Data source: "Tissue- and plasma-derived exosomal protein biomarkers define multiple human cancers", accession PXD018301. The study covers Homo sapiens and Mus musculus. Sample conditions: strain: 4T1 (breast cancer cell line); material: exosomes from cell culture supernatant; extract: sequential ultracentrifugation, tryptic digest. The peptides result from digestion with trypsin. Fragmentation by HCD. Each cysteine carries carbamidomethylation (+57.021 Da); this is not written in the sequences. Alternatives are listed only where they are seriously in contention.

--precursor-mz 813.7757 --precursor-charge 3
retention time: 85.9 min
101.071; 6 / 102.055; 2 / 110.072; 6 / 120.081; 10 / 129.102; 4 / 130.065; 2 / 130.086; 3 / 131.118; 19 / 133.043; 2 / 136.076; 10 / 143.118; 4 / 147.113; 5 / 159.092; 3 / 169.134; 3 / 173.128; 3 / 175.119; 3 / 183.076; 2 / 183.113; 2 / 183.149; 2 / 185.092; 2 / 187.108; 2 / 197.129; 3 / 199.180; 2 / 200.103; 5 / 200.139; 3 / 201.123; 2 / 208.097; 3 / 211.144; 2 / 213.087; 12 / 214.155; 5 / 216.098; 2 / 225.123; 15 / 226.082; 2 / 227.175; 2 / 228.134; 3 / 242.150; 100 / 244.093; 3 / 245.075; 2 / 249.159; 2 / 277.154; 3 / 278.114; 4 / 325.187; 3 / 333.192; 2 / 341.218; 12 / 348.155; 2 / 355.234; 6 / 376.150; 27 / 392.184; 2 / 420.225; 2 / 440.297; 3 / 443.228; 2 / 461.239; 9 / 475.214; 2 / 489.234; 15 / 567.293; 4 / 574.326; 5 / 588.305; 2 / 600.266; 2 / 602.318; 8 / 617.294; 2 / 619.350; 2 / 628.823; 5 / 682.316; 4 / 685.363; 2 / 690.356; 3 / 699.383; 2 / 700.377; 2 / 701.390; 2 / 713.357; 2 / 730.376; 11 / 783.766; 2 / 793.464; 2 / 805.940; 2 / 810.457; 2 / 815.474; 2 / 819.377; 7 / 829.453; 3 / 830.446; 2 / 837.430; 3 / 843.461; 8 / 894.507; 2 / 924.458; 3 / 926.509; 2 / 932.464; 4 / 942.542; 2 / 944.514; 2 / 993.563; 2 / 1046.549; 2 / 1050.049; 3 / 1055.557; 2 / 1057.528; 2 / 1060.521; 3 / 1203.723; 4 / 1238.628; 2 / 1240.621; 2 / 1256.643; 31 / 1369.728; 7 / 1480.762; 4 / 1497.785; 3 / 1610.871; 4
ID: LQVPDYILQLPVQLHDFSWK
Assignment confidence: 0.99
Modifications: none | Elemental formula: C117H175N27O30 | Calculated mass: 2438.2998 Da | Explained intensity: 73% | Backbone bonds with an ion: 14 of 19 | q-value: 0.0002 | Protein's organism: Mus musculus | Measured neutral mass: 2438.305 Da | Stretches of unproven order: L1-Q2, P4-I7, P11-V12
Peak labels: 101.071: Imm-Q; 110.072: Imm-H; 120.081: Imm-F; 129.102: y1-18; 130.086: y1-17; 136.076: Imm-Y; 147.113: y1; 159.092: Imm-W; 169.134: internal VP-28; 183.149: internal LP-28; 185.092: internal PD-28; 197.129: internal VP; 199.180: internal IL-28; 200.139: internal QV-28; 211.144: internal LP; 213.087: internal PD; 214.155: a2; 225.123: b2-17; 227.175: internal IL; 228.134: internal QV; 242.150: b2; 249.159: internal YI-28; 277.154: internal YI; 325.187: internal QVP; 333.192: y2; 341.218: b3; 355.234: internal ILQ; 376.150: internal PDY; 392.184: internal DYI; 420.225: y3; 489.234: internal PDYI; 567.293: y4; 602.318: internal PDYIL; 628.823: y10(2+); 682.316: y5; 685.363: y11(2+); 690.356: internal PVQLHD; 730.376: internal PDYILQ; 805.940: y13(2+); 819.377: y6; 829.453: b7; 932.464: y7; 1050.049: y17(2+); 1060.521: y8; 1238.628: y10-18; 1256.643: y10; 1369.728: y11; 1480.762: y12-17; 1497.785: y12; 1610.871: y13